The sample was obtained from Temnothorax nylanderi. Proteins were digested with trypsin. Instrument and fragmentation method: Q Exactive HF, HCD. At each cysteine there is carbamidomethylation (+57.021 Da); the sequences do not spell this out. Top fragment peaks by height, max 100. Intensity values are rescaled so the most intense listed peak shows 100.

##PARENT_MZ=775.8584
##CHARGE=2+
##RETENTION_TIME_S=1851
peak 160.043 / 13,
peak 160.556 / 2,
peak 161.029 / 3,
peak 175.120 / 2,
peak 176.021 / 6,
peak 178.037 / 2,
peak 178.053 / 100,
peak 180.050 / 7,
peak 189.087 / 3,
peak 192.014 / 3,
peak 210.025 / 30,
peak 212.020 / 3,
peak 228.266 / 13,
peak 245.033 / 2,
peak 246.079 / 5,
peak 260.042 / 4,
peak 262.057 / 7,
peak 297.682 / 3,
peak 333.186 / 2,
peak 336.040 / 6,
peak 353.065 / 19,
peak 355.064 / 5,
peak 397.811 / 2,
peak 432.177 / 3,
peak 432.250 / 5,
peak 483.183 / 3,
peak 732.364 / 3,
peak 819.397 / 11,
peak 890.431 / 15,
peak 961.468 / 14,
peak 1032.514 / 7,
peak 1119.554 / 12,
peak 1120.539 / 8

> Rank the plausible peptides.
  DTSGASAAASNADVSAR (confidence 99%)

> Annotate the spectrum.
- 890.431: y9
- 961.468: y10
- 1119.554: y12
- 819.397: y8
- 1032.514: y11
- 432.250: y4
- 732.364: y7
- 189.087: a2
- 432.177: b5
- 175.120: y1
- 333.186: y3

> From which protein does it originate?
Talin-1 isoform X1 (LOC112454715, A0A6J1PRY4, Temnothorax curvispinosus), residues 1987 to 2003; it is shared, with other genes numbering 1.

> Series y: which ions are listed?
y1, y3, y4, y7, y8, y9, y10, y11 and y12.